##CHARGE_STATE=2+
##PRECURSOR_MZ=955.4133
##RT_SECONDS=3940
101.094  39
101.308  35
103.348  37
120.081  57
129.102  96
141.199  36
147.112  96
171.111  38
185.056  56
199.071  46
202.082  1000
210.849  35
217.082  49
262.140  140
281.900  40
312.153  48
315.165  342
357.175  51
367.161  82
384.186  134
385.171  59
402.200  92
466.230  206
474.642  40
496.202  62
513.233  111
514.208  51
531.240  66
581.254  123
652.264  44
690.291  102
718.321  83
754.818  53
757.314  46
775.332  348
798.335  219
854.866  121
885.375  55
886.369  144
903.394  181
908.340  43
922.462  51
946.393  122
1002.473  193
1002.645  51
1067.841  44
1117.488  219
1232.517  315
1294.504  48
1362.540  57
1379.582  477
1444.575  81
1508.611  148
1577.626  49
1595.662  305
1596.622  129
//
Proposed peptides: {"SNLSEFDDVQGHDGFDK": "high"}
Mass error: -0.3 ppm; Explained intensity: 86%; Bonds covered: 14 of 16; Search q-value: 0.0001; Taxon: Marchantia polymorpha; Order not shown by the fragments: S1-N2, G14-F15
Peak identities: 120.081: immonium F; 129.102: y1-H2O; 147.112: y1; 185.056: b2-NH3; 199.071: internal-SE-H2O; 202.082: b2; 217.082: internal-SE; 262.140: y2; 315.165: b3; 384.186: b4-H2O; 385.171: b4-NH3; 402.200: b4; 466.230: y4; 513.233: b5-H2O; 514.208: b5-NH3; 531.240: b5; 581.254: y5; 690.291: y12++; 718.321: y6; 754.818: y13++; 757.314: y7-H2O; 775.332: y7; 798.335: y14++; 854.866: y15++; 885.375: y8-H2O; 886.369: y8-NH3; 903.394: y8; 946.393: prec-H2O++; 1002.473: y9; 1117.488: y10; 1232.517: y11; 1362.540: y12-NH3; 1379.582: y12; 1444.575: b13; 1508.611: y13; 1577.626: y14-H2O; 1595.662: y14

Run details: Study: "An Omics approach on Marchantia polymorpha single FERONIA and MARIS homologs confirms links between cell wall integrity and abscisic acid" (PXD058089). Species: Marchantia polymorpha. Sample conditions: run type: fraction series; material: thallus with rhizoids; pooled conditions: Tak-1, Tak-2, Mpfer-1, Mpmri-1; extract: strong cation exchange fractionation; fraction: SCX fraction 7. The peptides result from digestion with trypsin. Recorded with HCD fragmentation (instrument: Q Exactive Plus).